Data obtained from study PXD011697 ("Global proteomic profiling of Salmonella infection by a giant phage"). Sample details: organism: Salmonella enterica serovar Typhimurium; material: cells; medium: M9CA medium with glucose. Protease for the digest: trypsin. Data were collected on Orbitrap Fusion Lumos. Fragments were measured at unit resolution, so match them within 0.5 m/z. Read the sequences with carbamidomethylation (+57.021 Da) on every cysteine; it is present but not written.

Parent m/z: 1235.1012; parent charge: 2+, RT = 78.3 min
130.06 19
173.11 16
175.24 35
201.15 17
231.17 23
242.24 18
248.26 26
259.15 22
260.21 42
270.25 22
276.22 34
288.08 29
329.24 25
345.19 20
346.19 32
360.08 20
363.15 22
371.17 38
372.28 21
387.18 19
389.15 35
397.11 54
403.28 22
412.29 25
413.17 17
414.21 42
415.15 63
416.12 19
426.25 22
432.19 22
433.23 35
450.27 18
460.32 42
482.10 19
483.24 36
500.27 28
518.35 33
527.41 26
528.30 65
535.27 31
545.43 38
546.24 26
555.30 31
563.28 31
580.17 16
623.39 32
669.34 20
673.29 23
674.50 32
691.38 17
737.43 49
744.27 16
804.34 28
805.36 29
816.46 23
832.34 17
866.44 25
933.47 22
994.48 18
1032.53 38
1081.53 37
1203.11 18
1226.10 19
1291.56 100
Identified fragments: 260.21: y(2) +LK, 389.15: y(3) +E, 460.32: y(4) +A, 623.39: y(5) +Y, 737.43: y(6) +N, 866.44: y(7) +E, 994.48: y(8) +Q, 1081.53: y(9) +S, 1291.56: y(11) +PL, 276.22: b(2) +QF, 363.15: b(3) +S, 450.27: b(4) +S, 563.28: b(5) +L, 691.38: b(6) +Q, 130.06: y(1)-NH3, 242.24: y(2)-H2O, 259.15: b(2)-NH3, 345.19: b(3)-H2O, 346.19: b(3)-NH3, 432.19: b(4)-H2O, 433.23: b(4)-NH3, 673.29: b(6)-H2O, 804.34: b(7)-H2O, 805.36: b(7)-NH3, 933.47: b(8)-H2O, 1032.53: b(9)-H2O, 248.26: a(2), 535.27: a(5), 1226.10: precursor-H2O++
Top hit: QFSSLQMEVQPLSQENYAELK
Probability correct: 0.99
Mods: none | Chemical formula: C108H169N27O37S | Monoisotopic mass: 2468.1893 Da | Precursor error: -0.6 ppm | Backbone bonds with an ion: 14 of 20 | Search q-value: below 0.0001 | Neutral mass: 2468.188 Da